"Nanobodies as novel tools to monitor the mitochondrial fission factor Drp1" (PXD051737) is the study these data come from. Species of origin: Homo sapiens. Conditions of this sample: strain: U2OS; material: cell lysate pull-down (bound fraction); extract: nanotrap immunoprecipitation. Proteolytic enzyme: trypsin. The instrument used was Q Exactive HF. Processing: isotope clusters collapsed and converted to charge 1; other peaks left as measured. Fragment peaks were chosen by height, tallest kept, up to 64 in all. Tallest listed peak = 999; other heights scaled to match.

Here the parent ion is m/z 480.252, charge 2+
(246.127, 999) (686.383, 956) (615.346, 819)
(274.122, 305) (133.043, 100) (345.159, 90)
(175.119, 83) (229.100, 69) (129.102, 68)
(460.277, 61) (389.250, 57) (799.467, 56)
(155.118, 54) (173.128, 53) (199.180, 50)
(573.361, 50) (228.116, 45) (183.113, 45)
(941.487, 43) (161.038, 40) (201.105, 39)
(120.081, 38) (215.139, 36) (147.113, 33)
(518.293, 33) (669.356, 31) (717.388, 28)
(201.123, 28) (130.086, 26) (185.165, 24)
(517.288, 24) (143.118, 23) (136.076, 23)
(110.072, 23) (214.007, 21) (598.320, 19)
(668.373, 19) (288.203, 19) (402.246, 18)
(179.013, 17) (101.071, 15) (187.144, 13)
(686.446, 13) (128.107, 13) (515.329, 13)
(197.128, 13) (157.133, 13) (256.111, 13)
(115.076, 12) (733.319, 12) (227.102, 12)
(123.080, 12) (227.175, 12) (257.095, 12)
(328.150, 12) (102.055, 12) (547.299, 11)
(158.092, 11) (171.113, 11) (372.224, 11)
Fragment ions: imm(E) (102.06) | a1 (133.04) | y1-17 (158.09) | y1 (175.12) | TL-28 internal (187.14) | TL-18 internal (197.13) | TL internal (215.14) | PE internal (227.10) | a2 (246.13) | b2-18 (256.11) | b2 (274.12) | y2 (288.20) | PET internal (328.15) | b3 (345.16) | y3-17 (372.22) | y3 (389.25) | y4 (518.29) | y5-17 (598.32) | y5 (615.35) | y6-18 (668.37) | y6-17 (669.36) | y6 (686.38) | y7 (799.47)
Peptide: C[Carbamidomethyl]IAPETLR (99%)
Elemental formula: C40H70N12O13S; Calculated monoisotopic mass: 958.4906 Da; Share of listed intensity explained: 77%; Cleavages seen: 7 of 7; Protein: Structural maintenance of chromosomes protein 2 (SMC2, O95347); Protein's organism: Homo sapiens; Neutral mass: 958.489 Da